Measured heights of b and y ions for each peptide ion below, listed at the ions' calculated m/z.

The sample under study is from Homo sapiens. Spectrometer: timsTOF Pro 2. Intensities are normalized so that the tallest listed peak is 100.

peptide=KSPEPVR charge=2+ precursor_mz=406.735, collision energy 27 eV
(216.134 48.0) [b_2+] | (371.240 46.0) [y_3+] | (442.230 23.7) [b_4+] | (500.283 26.3) [y_4+] | (597.336 100.0) [y_5+] | (684.367 57.9) [y_6+]

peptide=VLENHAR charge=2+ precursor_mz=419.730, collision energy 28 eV
(213.160 17.8) [b_2+] | (246.156 18.4) [y_2+] | (342.202 14.1) [b_3+] | (383.215 74.2) [y_3+] | (497.258 69.9) [y_4+] | (626.300 100.0) [y_5+] |
(739.385 44.2) [y_6+]

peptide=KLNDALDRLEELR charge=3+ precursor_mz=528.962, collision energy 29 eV
(288.203 46.6) [y_2+] | (408.240 50.5) [y_6++] | (417.246 100.0) [y_3+] | (463.756 41.7) [b_8++] | (465.754 21.4) [y_7++] | (557.814 44.7) [y_9++] |
(615.328 82.5) [y_10++] | (649.341 23.3) [b_11++] | (655.377 25.2) [b_6+] | (659.372 21.4) [y_5+] | (672.349 68.0) [y_11++] | (728.891 34.0) [y_12++] |
(1297.675 24.3) [b_11+]

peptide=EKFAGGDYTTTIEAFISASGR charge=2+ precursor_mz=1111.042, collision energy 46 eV
(319.172 43.9) [y_3+] | (390.210 71.2) [y_4+] | (405.213 74.2) [b_3+] | (476.250 86.4) [b_4+] | (477.242 18.2) [y_5+] | (590.293 31.8) [b_6+] |
(590.326 65.1) [y_6+] | (705.320 68.2) [b_7+] | (737.394 100.0) [y_7+] | (808.431 86.4) [y_8+] | (868.384 51.5) [b_8+] | (937.474 50.0) [y_9+] |
(1070.479 65.1) [b_10+] | (1151.605 16.7) [y_11+] | (1252.653 30.3) [y_12+] | (1353.701 15.1) [y_13+] | (1484.690 18.2) [b_14+] | (1631.791 16.7) [y_15+]

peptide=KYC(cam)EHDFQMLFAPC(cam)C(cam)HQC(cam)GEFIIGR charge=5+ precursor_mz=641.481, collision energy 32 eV
(345.224 20.2) [y_3+] | (458.309 17.1) [y_4+] | (540.269 9.3) [y_9++] | (554.729 36.4) [b_8++] | (605.377 7.8) [y_5+] | (608.798 31.0) [y_10++] |
(620.250 100.0) [b_9++] | (676.792 35.7) [b_10++] | (750.326 9.3) [b_11++] | (768.829 7.8) [y_12++] | (791.441 8.5) [y_7+] | (817.355 52.7) [y_13++] |
(951.472 71.3) [y_8+] | (1048.470 21.7) [y_17++] | (1079.530 23.3) [y_9+] | (1239.492 41.9) [b_9+]

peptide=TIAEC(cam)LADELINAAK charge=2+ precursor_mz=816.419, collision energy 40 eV
(215.139 18.2) [b_2+] | (218.150 18.9) [y_2+] | (286.176 25.5) [b_3+] | (289.187 30.6) [y_3+] | (403.230 55.6) [y_4+] | (415.219 41.9) [b_4+] |
(516.314 51.9) [y_5+] | (575.249 28.7) [b_5+] | (629.398 35.6) [y_6+] | (688.333 16.5) [b_6+] | (758.441 48.9) [y_7+] | (759.371 10.6) [b_7+] |
(873.468 69.0) [y_8+] | (874.398 15.9) [b_8+] | (944.505 100.0) [y_9+] | (1003.440 11.2) [b_9+] | (1057.589 45.1) [y_10+] | (1116.524 9.2) [b_10+] |
(1217.620 27.8) [y_11+] | (1229.608 4.4) [b_11+] | (1346.662 17.7) [y_12+] | (1414.688 4.6) [b_13+] | (1417.699 41.4) [y_13+]